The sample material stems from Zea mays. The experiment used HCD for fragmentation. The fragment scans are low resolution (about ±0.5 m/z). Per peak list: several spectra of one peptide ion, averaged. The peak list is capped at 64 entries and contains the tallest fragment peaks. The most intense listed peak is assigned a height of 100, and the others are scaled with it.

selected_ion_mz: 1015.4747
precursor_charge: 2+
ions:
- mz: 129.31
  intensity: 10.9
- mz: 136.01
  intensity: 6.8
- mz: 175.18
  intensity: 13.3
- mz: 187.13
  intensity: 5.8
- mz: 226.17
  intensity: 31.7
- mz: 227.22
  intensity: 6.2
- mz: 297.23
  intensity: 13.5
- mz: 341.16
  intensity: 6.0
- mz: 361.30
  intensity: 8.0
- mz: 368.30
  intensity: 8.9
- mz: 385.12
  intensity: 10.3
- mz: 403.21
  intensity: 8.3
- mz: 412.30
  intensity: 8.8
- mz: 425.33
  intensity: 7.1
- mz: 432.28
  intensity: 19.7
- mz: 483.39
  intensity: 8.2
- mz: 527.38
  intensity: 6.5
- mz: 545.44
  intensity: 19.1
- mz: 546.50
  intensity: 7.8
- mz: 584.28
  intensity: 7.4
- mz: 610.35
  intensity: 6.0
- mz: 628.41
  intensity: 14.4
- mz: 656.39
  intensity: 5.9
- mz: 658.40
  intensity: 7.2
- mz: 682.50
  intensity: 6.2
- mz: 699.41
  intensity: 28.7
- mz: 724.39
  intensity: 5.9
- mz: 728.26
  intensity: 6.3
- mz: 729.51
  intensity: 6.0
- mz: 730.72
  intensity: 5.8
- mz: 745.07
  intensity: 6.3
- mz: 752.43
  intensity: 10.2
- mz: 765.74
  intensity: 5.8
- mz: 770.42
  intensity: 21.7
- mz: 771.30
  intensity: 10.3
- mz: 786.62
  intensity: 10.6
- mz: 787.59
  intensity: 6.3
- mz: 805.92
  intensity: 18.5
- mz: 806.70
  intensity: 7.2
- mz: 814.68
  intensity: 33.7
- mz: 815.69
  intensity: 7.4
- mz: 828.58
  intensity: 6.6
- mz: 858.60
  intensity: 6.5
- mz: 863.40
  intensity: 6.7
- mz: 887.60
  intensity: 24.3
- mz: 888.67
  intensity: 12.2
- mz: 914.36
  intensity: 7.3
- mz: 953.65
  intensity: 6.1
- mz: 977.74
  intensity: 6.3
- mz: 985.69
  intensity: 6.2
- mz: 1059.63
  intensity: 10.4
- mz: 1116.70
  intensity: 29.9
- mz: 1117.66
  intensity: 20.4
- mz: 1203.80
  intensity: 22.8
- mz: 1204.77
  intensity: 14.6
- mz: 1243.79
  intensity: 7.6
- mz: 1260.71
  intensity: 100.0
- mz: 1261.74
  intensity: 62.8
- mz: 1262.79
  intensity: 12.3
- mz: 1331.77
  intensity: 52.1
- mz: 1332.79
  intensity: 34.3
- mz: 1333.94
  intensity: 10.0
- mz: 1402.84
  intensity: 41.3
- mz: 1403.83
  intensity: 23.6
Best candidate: DGDDPQAAGSGGDTGALLASVR (prob. 0.99)
Theoretical neutral mass: 2028.9348 Da | Matched intensity: 74% | Bonds covered: 15 of 21 | Order taken from the database: D1-D4, P5-Q6, G12-D13, S20-V21
Matched peaks:
m/z 1260.71: y(14)
m/z 1261.74: y(14) 13C
m/z 1331.77: y(15)
m/z 1402.84: y(16)
m/z 1332.79: y(15) 13C
m/z 814.68: y(18)++
m/z 1116.70: y(12)
m/z 699.41: b(7)
m/z 887.60: y(9)
m/z 1403.83: y(16) 13C
m/z 1203.80: y(13)
m/z 770.42: b(8)
m/z 1117.66: y(12) 13C
m/z 432.28: y(4)
m/z 545.44: y(5)
m/z 1204.77: y(13) 13C
m/z 628.41: b(6)
m/z 175.18: y(1)
m/z 888.67: y(9) 13C
m/z 786.62: y(8)
m/z 1059.63: y(11)
m/z 771.30: b(8) 13C
m/z 385.12: b(4)-H2O
m/z 752.43: b(8)-H2O
m/z 403.21: b(4)
m/z 361.30: y(3)
m/z 546.50: y(5) 13C
m/z 1243.79: y(14)-NH3
m/z 914.36: b(10)
m/z 658.40: y(6)
m/z 527.38: y(5)-H2O
m/z 787.59: y(8) 13C
m/z 985.69: y(10)-NH3
m/z 729.51: y(7)
m/z 610.35: b(6)-H2O